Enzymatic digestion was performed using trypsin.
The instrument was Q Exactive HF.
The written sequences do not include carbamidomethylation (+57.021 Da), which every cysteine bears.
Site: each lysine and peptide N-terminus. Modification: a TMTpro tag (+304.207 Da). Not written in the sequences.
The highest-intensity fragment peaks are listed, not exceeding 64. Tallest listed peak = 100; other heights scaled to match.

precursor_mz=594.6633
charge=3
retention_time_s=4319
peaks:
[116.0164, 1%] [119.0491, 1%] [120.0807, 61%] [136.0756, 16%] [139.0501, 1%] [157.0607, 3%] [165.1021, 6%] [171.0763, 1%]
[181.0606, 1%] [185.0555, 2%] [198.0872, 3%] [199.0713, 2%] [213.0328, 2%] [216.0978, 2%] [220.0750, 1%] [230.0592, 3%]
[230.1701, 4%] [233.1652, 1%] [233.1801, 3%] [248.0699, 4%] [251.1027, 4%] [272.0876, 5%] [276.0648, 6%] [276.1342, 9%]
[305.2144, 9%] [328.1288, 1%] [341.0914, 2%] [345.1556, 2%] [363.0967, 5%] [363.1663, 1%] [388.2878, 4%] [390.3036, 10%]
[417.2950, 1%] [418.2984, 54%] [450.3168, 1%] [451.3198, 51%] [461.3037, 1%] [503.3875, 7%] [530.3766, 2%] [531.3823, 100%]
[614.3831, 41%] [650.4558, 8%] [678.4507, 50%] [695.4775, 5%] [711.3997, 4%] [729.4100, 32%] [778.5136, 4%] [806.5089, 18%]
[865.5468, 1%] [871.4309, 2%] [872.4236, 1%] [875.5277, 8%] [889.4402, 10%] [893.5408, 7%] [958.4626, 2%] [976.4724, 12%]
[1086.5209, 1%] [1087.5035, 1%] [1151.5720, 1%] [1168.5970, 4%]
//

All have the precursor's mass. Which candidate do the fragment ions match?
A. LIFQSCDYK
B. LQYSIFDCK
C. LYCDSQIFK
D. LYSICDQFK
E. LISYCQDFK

A fits best. The matched b and y ions number 11 for A, 2 for B, 2 for C, 2 for D and 3 for E.

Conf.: 99%
Peak assignments:
F immonium: 120.0807
Y immonium: 136.0756
internal QS-H2O: 198.0872
internal QS: 216.0978
internal SC-CO: 220.0750
internal SC-H2O: 230.0592
internal SC: 248.0699
internal CD: 276.0648
internal FQ: 276.1342
cleaved tag: 305.2144
internal FQS-H2O: 345.1556
internal SCD: 363.0967
internal FQS: 363.1663
a1: 390.3036
b1: 418.2984
y1: 451.3198
a2: 503.3875
b2: 531.3823
y2: 614.3831
a3: 650.4558
b3: 678.4507
y3-H2O: 711.3997
y3: 729.4100
a4: 778.5136
b4: 806.5089
a5: 865.5468
y4-H2O: 871.4309
b5-H2O: 875.5277
y4: 889.4402
b5: 893.5408
y5-H2O: 958.4626
y5: 976.4724
y6-H2O: 1086.5209
y6-NH3: 1087.5035
b7-NH3: 1151.5720
b7: 1168.5970